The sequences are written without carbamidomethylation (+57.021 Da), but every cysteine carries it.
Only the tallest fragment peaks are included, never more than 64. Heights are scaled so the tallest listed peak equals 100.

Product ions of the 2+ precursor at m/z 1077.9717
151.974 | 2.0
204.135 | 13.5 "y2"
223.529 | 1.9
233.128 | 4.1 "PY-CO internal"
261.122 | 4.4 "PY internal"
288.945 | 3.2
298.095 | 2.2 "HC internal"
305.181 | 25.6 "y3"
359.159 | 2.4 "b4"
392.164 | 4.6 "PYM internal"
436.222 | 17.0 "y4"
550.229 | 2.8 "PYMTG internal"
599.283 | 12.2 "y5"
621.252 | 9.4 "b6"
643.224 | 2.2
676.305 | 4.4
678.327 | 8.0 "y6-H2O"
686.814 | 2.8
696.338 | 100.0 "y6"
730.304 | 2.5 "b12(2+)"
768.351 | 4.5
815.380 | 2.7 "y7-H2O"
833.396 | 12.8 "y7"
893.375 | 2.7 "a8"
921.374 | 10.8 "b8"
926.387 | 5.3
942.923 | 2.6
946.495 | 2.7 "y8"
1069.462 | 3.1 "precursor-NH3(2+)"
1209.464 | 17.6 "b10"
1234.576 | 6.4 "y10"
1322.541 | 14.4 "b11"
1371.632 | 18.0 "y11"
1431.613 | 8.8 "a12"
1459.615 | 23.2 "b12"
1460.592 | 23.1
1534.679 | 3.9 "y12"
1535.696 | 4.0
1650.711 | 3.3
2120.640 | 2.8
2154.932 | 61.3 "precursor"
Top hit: VGDSFDYHCQLHPYMTGK
Conf.: high, 99%
Elemental formula: C95H135N25O29S2
Theoretical neutral mass: 2153.9299 Da
Precursor error: -0.5 ppm
Explained intensity: 86%
Backbone bonds with an ion: 11 of 17
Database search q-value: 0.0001
Protein's organism: Nitrososphaera viennensis
Measured neutral mass: 2153.929 Da

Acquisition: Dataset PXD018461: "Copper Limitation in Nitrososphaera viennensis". Biological source: Nitrososphaera viennensis EN76. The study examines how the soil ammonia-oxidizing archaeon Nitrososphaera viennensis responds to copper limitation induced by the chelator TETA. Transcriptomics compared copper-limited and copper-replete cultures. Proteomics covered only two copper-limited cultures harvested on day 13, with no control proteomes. Sample details: strain: EN76; material: cells; treatment: copper limitation (TETA chelator); time: 13 days; extract: TRIzol protein extract. Enzyme used for proteolysis: trypsin. Acquisition was done on Q Exactive Plus. Fragment peaks have been charge-reduced to 1+ wherever their charge could be determined.